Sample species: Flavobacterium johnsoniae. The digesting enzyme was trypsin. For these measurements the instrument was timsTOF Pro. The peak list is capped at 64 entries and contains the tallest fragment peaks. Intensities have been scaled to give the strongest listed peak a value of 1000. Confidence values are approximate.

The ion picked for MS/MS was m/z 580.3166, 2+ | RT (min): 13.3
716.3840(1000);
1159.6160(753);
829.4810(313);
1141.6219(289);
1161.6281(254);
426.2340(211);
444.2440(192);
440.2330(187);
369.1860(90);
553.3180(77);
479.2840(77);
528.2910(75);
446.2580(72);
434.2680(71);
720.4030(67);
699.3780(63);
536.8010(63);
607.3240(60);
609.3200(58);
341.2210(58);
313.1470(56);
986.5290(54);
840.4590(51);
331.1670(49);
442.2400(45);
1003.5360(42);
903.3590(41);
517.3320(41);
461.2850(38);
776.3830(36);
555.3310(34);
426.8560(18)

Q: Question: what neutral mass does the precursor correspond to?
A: The expression (m/z − 1.00728) × 2 evaluates to 1158.619 Da.

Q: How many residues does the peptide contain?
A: 10 residues.

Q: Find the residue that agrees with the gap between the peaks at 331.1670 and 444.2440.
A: The interval measures 113.0770 and matches leucine or isoleucine (L/I), residue mass 113.0841.

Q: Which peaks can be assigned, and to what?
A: 440.2330 y4; 553.3180 y5 +I; 716.3840 y6 +Y; 829.4810 y7 +I; 479.2840 y8^2 +K; 536.8010 y9^2 +D; 331.1670 b3 +SDK; 444.2440 b4 +I; 720.4030 b6 +YI; 528.2910 y9-17^2; 313.1470 b3-18; 426.2340 b4-18; 1159.6160 parent

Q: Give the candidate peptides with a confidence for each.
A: SDKIYIAGHR
Match probability: 99%

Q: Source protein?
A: GDP-L-fucose synthase (fcl, A5FN44), residues 4 to 13.